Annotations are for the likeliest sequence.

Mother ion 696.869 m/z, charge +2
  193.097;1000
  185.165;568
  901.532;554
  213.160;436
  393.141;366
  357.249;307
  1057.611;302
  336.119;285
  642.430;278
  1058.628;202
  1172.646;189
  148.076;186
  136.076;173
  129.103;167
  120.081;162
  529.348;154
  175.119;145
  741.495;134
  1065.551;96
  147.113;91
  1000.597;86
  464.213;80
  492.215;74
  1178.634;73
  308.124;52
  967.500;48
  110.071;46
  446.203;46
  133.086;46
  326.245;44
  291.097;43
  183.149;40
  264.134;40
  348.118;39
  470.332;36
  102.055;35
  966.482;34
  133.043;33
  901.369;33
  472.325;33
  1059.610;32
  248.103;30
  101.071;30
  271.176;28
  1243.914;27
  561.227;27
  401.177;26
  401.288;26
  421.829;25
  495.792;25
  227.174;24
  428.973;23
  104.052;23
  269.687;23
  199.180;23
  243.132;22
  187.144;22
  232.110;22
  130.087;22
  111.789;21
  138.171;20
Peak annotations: 175.119 y1 +R | 401.288 y3 +II | 472.325 y4 +A | 529.348 y5 +G | 642.430 y6 +L | 741.495 y7 +V | 901.532 y8 +C(cam) | 1000.597 y9 +V | 1057.611 y10 +G | 1172.646 y11 +D | 336.119 b2 +(cam)-YD | 393.141 b3 +G | 492.215 b4 +V | 271.176 y2-17 | 193.097 a1 | 308.124 a2 | 464.213 a4 | 185.165 VL-28 internal | 199.180 II-28 internal | 213.160 VL internal | 227.174 II internal | 133.043 immonium C(cam) | 136.076 immonium Y
ID: (cam)-YDGVC(cam)VLGAIIR (confidence 0.85); alternatively something unlisted (confidence 0.15)
Intensity explained: 69% | Bonds covered: 10 of 11 | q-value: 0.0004 | Neutral mass: 1391.723 Da | Stretches of unproven order: none

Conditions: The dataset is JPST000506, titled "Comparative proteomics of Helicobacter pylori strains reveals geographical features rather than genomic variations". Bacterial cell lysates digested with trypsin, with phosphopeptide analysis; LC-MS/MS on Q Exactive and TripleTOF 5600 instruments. Recorded for this sample: organism: Helicobacter pylori. The digest was prepared with trypsin.